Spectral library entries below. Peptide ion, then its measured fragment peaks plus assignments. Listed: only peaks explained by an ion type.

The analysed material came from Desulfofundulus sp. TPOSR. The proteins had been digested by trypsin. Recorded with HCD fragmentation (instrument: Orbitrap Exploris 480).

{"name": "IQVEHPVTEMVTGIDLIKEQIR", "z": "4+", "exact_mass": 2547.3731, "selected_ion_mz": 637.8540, "peaks": [[101.072,21,"immonium Q"],[104.054,41,"immonium M"],[110.072,48,"immonium H"],[175.120,18,"y1"],[201.126,17,"internal VT"],[225.124,28,"b2-NH3"],[242.152,80,"b2"],[267.108,16,"internal EH"],[366.177,58,"internal VEH"],[416.265,19,"y3"],[450.291,17,"y7 2+"],[507.805,20,"y8 2+"],[517.277,25,"b9 2+"],[545.307,44,"y4"],[558.263,19,"internal PVTEM"],[592.850,25,"y10 2+"],[593.356,36,"y10 2+ isotope"],[643.380,100,"y11 2+"],[673.406,78,"y5"],[692.913,39,"y12 2+"],[693.718,28,"y18 3+"],[758.434,36,"y13 2+"],[769.753,57,"y20 3+"],[786.485,47,"y6"],[812.438,34,"y21 3+"],[873.480,50,"y15 2+"],[899.578,21,"y7"],[971.535,94,"y17 2+"],[1014.598,63,"y8"],[1033.543,20,"b9"],[1184.689,32,"y10"],[1285.752,34,"y11"]]}
Chance of being right: 99%

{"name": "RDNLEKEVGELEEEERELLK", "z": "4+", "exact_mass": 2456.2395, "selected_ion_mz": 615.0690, "peaks": [[102.056,31,"immonium E"],[129.103,100,"y1-H2O"],[130.086,24,"y1-NH3"],[147.114,36,"y1"],[386.181,12,"b3"],[434.224,27,"b7-H2O 2+"],[443.228,67,"b7 2+"],[471.267,17,"a4"],[492.765,27,"b8 2+"],[499.264,26,"b4"],[610.813,21,"parent-NH3 4+"],[628.304,91,"b5"],[644.350,13,"y10 2+"],[695.668,30,"b17 3+"],[733.366,25,"b18 3+"],[737.376,92,"y12 2+"],[756.400,18,"b6"],[786.909,50,"y13 2+"],[851.431,35,"y14 2+"],[851.939,62,"y14 2+ isotope"],[916.500,16,"y7"]]}
Chance of being right: 99%

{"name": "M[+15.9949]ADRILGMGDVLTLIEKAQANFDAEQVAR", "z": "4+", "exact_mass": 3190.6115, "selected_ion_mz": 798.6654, "peaks": [[120.082,25,"immonium F"],[175.120,15,"y1"],[187.145,18,"internal LT-CO"],[215.141,29,"internal LT"],[246.157,12,"y2"],[361.120,17,"internal GMGD"],[473.286,22,"y4"],[538.747,100,"b10 2+"],[588.285,22,"b11 2+"],[602.337,23,"y5"],[603.300,12,"b5"],[673.363,54,"y6"],[686.344,24,"b13-H2O 2+"],[695.354,19,"b13 2+"],[716.379,46,"b6"],[724.373,36,"y13 2+"],[742.885,16,"b14-H2O 2+"],[773.401,26,"b7"],[788.390,65,"y7"],[794.401,17,"parent-NH3 4+"],[836.422,23,"y15-H2O 2+"],[845.429,57,"y15 2+"],[901.978,43,"y16 2+"],[902.482,68,"y16 2+ isotope"],[904.437,24,"b8"],[935.472,40,"y8"],[952.497,59,"y17 2+"],[953.000,80,"y17 2+ isotope"],[1009.040,41,"y18 2+"],[1049.521,31,"y9"],[1076.486,99,"b10"],[1120.541,29,"y10"],[1175.550,51,"b11"],[1248.599,23,"y11"],[1319.635,34,"y12"]]}
Chance of being right: 99%

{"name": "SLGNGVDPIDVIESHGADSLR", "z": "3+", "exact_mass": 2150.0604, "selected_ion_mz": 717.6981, "peaks": [[172.072,9,"internal GN"],[173.129,100,"a2"],[175.120,6,"y1"],[201.124,34,"b2"],[213.087,4,"internal DP"],[229.094,8,"internal GNG"],[258.147,9,"b3"],[326.172,17,"internal DPI"],[355.161,5,"b4-NH3"],[372.190,4,"b4"],[375.237,14,"y3"],[412.184,12,"b5-NH3"],[425.241,10,"internal VDPI"],[429.209,4,"b5"],[441.199,12,"internal DPID"],[511.252,4,"b6-NH3"],[542.775,6,"y10 2+"],[561.300,4,"y5"],[592.310,8,"y11 2+"],[618.323,21,"y6"],[649.823,17,"y12 2+"],[706.366,10,"y13 2+"],[745.889,4,"y14-H2O 2+"],[746.381,4,"y14-NH3 2+"],[754.892,94,"y14 2+"],[803.396,4,"y15-H2O 2+"],[812.405,60,"y15 2+"],[842.415,26,"y8"],[861.941,8,"y16 2+"],[890.452,15,"y17 2+"],[947.475,4,"y18 2+"],[967.472,8,"y19-NH3 2+"],[971.458,34,"y9"],[975.984,16,"y19 2+"],[1084.544,32,"y10"],[1183.614,15,"y11"],[1298.639,23,"y12"],[1508.786,10,"y14"],[1623.804,4,"y15"]]}
Chance of being right: 99%

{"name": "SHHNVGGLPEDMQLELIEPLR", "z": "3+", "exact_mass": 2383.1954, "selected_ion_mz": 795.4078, "peaks": [[102.056,18,"immonium E"],[104.054,13,"immonium M"],[175.119,26,"y1"],[228.136,13,"internal GGL"],[342.130,33,"internal PED"],[385.258,40,"y3"],[514.303,46,"y4"],[572.263,45,"b11 2+"],[575.272,20,"b5"],[601.229,19,"internal PEDMQ"],[627.389,54,"y5"],[637.783,13,"b12 2+"],[689.318,19,"b7"],[701.815,41,"b13 2+"],[740.473,48,"y6"],[758.362,31,"b14 2+"],[774.405,42,"a8"],[791.925,16,"y13 2+"],[802.400,100,"b8"],[822.878,20,"b15 2+"],[823.374,25,"b15 2+ isotope"],[869.515,76,"y7"],[879.424,13,"b16 2+"],[982.595,63,"y8"],[1028.495,17,"b10"],[1049.022,14,"b19 2+"],[1110.657,20,"y9"],[1143.527,17,"b11"],[1274.553,14,"b12"],[1356.711,12,"y11"]]}
Chance of being right: 99%